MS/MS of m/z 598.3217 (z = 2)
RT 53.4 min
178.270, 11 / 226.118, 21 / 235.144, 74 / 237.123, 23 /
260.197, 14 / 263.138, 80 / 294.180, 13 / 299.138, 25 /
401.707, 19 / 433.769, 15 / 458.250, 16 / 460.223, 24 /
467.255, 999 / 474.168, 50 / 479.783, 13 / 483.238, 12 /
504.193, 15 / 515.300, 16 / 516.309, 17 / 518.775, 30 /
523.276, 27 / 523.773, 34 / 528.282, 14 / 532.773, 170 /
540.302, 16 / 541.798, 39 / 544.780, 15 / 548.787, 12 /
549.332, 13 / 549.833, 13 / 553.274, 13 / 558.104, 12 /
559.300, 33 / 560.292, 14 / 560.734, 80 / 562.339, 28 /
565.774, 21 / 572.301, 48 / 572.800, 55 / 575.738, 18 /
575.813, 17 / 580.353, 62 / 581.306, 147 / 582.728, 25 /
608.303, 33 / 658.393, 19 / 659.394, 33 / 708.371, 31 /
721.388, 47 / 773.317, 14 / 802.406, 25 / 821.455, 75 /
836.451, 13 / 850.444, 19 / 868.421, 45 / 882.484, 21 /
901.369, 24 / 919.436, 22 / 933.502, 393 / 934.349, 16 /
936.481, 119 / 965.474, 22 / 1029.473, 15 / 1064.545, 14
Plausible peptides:
- VYPSKQFDVL (near certain)
PTMs: none; Formula: C57H86N12O16; Matched intensity: 54%; Taxon: Homo sapiens; Residues whose order the peaks leave open: S4-F7
What each peak is:
836.451,y7
933.502,y8
467.255,y8 2+
548.787,y9 2+
263.138,b2
850.444,b7
965.474,b8
483.238,b8 2+
1064.545,b9
532.773,b9 2+
458.250,y8-H2O 2+
523.773,b9-H2O 2+
235.144,a2

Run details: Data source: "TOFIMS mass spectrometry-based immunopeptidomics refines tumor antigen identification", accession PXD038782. The specimen is from Homo sapiens. Recorded for this sample: extract: HLA ligand immunoaffinity purification; method: Orbitrap Fusion Lumos DDA. Protease treatment was omitted before the peptides were measured. Note that fragmentation was by CID.